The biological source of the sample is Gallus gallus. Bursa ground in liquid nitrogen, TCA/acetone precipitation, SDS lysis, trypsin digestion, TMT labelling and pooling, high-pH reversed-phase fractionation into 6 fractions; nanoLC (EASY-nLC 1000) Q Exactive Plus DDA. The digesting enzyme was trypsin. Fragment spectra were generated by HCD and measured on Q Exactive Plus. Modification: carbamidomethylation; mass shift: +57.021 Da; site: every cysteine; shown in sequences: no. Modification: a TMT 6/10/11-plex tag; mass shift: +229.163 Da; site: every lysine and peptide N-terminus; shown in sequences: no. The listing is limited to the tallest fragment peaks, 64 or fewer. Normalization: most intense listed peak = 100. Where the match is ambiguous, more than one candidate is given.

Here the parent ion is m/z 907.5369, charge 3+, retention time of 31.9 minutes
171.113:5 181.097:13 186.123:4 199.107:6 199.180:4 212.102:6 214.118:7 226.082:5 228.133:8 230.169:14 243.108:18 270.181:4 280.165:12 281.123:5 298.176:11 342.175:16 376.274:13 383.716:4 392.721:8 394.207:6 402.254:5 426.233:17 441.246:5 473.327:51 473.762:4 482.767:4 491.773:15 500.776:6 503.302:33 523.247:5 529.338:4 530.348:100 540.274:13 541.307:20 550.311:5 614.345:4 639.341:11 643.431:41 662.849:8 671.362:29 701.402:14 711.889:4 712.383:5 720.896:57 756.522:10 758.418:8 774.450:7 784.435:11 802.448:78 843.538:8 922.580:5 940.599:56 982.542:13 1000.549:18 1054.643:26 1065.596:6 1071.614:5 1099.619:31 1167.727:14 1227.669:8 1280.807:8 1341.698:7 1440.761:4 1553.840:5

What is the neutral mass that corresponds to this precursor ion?
2719.589 Da [(m/z − 1.00728) × 3].

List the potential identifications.
TATPTTPTVQNVLINPSLIGPK
Probability correct: 99%

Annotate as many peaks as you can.
171.113 = int. IG, 181.097 = int. TP-H2O, 186.123 = int. NV-CO, 199.107 = int. TP, 212.102 = int. NP, 214.118 = int. NV, 228.133 = int. VQ, 230.169 = cleaved tag, 243.108 = int. QN, 280.165 = int. PTV-H2O, 298.176 = int. PTV, 342.175 = int. VQN, 376.274 = y1+, 402.254 = b2+, 426.233 = int. PTVQ, 441.246 = int. VQNV, 473.327 = y2+, 503.302 = b3+, 530.348 = y3+, 540.274 = int. PTVQN, 639.341 = int. PTVQNV, 643.431 = y4+, 701.402 = b5+, 756.522 = y5+, 774.450 = a6+, 784.435 = b6-H2O+, 802.448 = b6+, 922.580 = y7-H2O+, 940.599 = y7+, 982.542 = b8-H2O+, 1000.549 = b8+, 1054.643 = y8+, 1071.614 = a9+, 1099.619 = b9+, 1167.727 = y9+, 1227.669 = b10+, 1280.807 = y10+

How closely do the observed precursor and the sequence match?
Against the calculated m/z of 907.5369, the error is 0.0 ppm.

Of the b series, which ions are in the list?
b2, b3, b5, b6, b8, b9 and b10.

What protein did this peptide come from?
TATA-box binding protein associated factor 9 (TAF9, A0A8V0ZAG4), residues 267 to 288.

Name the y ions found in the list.
y1, y2, y3, y4, y5, y7, y8, y9 and y10.